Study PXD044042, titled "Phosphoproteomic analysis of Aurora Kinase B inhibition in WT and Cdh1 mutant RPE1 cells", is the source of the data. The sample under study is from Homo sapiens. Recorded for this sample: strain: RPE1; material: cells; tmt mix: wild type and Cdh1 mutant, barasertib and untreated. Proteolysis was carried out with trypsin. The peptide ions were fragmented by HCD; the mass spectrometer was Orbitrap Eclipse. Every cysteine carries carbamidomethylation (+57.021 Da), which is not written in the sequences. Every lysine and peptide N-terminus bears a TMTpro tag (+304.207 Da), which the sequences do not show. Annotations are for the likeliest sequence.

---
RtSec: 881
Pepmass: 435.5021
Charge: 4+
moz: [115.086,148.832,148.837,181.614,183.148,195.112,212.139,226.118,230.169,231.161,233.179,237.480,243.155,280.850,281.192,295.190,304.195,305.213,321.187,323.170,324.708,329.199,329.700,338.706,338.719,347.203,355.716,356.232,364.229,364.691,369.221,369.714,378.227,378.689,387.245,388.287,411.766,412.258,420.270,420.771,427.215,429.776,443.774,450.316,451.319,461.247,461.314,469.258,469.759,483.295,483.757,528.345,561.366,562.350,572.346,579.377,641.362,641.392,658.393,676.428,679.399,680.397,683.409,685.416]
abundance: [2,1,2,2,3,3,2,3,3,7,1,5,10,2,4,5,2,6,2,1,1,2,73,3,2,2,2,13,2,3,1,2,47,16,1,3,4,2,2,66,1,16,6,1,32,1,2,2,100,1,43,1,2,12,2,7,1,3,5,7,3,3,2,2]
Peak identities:
* 329.700 = b3-H3PO4++
* 378.227 = b4-H3PO4++
* 483.757 = b5++
* 451.319 = y1+
* 378.689 = b3++
* 562.350 = y2-NH3+
* 231.161 = b1++
* 579.377 = y2+
* 676.428 = y3+
* 305.213 = intact tag
* 658.393 = b3-H3PO4+
* 295.190 = b2++
* 226.118 = int(PQ)
* 195.112 = int(PP)
* 338.719 = y3++
* 572.346 = b2-NH3+
* 461.314 = b1+
* 561.366 = y2-H2O+
* 483.295 = b6-H3PO4++
* 427.215 = b4++
* 323.170 = int(PPQ)
* 387.245 = y4++
Leading candidate: RQS[Phospho]PLPPQK [99%]
Formula: C62[13C]14H130N17[15N]4O22P
Calculated mass: 1737.9788 Da
Backbone bonds with an ion: 8 of 8
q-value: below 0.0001
Measured neutral mass: 1737.979 Da
Stretches of unproven order: none